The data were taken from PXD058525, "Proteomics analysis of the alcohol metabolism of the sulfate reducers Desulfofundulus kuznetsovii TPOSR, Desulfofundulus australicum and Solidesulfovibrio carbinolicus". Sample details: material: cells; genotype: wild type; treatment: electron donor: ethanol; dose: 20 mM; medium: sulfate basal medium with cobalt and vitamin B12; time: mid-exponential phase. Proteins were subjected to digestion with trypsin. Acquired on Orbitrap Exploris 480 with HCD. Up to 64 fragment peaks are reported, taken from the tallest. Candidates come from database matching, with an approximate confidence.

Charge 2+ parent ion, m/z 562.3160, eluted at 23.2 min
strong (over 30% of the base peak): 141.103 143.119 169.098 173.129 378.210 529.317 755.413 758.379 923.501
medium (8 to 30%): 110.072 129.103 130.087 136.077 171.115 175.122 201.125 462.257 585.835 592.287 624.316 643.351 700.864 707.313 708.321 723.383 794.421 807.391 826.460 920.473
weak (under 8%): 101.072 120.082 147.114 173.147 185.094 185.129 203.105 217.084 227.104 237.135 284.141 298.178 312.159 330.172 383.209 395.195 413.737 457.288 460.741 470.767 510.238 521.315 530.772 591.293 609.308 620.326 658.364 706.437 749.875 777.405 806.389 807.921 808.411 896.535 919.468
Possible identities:
1) TVPAPEPWVK: 0.99
PTMs: none
Calculated monoisotopic mass: 1122.6073 Da
Precursor mass error: +9.0 ppm
Explained intensity: 43%
Backbone bonds with an ion: 6 of 9
Observed mass: 1122.617 Da
Residues whose order the peaks leave open: T1-V2, P7-V9
Fragment annotation: {"y1-H2O": 129.103, "y1-NH3": 130.087, "y1": 147.114, "a2": 173.129, "b2": 201.125, "b3": 298.178, "y6++": 378.210, "internal PWV": 383.209, "internal PAPE": 395.195, "y8++": 462.257, "internal PEPW": 510.238, "y4": 529.317, "internal PEPWV": 609.308, "y5": 658.364, "y6": 755.413, "y7": 826.460, "y8": 923.501}